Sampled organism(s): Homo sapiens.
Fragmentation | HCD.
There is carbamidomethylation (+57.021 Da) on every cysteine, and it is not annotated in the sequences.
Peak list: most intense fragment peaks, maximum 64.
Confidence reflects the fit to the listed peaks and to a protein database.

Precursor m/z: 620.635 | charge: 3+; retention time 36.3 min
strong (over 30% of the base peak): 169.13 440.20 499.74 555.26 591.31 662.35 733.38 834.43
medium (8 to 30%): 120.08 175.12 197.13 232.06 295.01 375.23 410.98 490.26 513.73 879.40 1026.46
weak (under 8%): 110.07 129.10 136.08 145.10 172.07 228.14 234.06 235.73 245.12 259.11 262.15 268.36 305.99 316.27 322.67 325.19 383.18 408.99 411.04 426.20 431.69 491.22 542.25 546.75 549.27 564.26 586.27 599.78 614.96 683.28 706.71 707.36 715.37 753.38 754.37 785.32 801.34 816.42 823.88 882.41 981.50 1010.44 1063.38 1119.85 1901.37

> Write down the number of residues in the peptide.
A total of 17 residues.

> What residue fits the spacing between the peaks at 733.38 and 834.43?
The gap comes to 101.05. The residue that fits is threonine (T), residue mass 101.05.

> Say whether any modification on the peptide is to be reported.
Negative.

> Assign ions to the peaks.
110.07 (Imm-H), 120.08 (Imm-F), 169.13 (a2+), 175.12 (y1+), 197.13 (b2+), 228.14 (internal VQ), 245.12 (y2-NH3+), 262.15 (y2+), 322.67 (y6-H2O++), 325.19 (b3+), 375.23 (y3+), 383.18 (b7++), 440.20 (b8++), 490.26 (y4+), 513.73 (b9++), 549.27 (b5+), 555.26 (b10-H2O++), 564.26 (b10++), 591.31 (y5+), 599.78 (b11++), 614.96 (precursor-NH3+++), 662.35 (y6+), 715.37 (y7-H2O+), 733.38 (y7+), 816.42 (y8-H2O+), 823.88 (y15-NH3++), 834.43 (y8+), 879.40 (b8+), 981.50 (y9+), 1026.46 (b9+)

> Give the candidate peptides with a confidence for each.
PVQSHSENFTAATDLSR [0.99]

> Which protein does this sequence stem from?
Tumor necrosis factor receptor superfamily member 19 (TNFRSF19, Q9NS68), residues 361 to 377.

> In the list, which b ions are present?
b2, b3, b5, b7, b8, b9, b10 and b11.